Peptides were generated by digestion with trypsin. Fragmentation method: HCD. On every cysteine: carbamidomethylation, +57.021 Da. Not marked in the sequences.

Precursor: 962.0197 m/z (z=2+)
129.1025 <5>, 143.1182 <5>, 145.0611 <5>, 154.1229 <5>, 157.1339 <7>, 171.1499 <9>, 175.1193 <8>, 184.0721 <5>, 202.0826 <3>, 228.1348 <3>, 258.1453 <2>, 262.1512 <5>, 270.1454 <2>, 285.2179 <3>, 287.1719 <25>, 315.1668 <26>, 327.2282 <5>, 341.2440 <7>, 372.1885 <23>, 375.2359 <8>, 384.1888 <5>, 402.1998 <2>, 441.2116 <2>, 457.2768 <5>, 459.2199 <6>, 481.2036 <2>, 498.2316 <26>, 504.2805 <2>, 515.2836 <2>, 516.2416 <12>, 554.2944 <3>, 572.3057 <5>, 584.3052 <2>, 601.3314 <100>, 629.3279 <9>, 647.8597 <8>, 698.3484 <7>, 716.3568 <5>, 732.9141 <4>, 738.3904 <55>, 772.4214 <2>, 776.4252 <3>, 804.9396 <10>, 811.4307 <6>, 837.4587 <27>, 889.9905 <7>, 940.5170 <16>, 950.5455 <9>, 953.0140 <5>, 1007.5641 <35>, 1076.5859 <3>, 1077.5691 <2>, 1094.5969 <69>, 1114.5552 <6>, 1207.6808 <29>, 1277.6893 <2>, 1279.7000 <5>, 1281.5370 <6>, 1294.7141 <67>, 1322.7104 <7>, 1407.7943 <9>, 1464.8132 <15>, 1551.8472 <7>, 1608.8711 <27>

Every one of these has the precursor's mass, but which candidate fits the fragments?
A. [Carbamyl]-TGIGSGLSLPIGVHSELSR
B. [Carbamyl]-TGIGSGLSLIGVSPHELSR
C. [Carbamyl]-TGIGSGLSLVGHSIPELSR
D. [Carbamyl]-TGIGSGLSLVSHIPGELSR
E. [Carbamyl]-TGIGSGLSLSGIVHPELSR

Candidate E: [Carbamyl]-TGIGSGLSLSGIVHPELSR.

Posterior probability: 0.90
Fragment annotation: 145.0611 b1 | 175.1193 y1 | 184.0721 b2-H2O | 202.0826 b2 | 228.1348 internal GIG | 258.1453 internal IGS | 262.1512 y2 | 287.1719 a3 | 315.1668 b3 | 372.1885 b4 | 375.2359 y3 | 441.2116 b5-H2O | 459.2199 b5 | 498.2316 b6-H2O | 504.2805 y4 | 516.2416 b6 | 584.3052 y5-NH3 | 601.3314 y5 | 629.3279 b7 | 647.8597 y12++ | 698.3484 b8-H2O | 716.3568 b8 | 732.9141 y14++ | 738.3904 y6 | 776.4252 y15++ | 804.9396 y16++ | 811.4307 b9-H2O | 837.4587 y7 | 889.9905 y18++ | 950.5455 y8 | 953.0140 precursor-H2O++ | 1007.5641 y9 | 1076.5859 y10-H2O | 1077.5691 y10-NH3 | 1094.5969 y10 | 1207.6808 y11 | 1277.6893 y12-NH3 | 1294.7141 y12 | 1322.7104 b14 | 1407.7943 y13 | 1464.8132 y14 | 1551.8472 y15 | 1608.8711 y16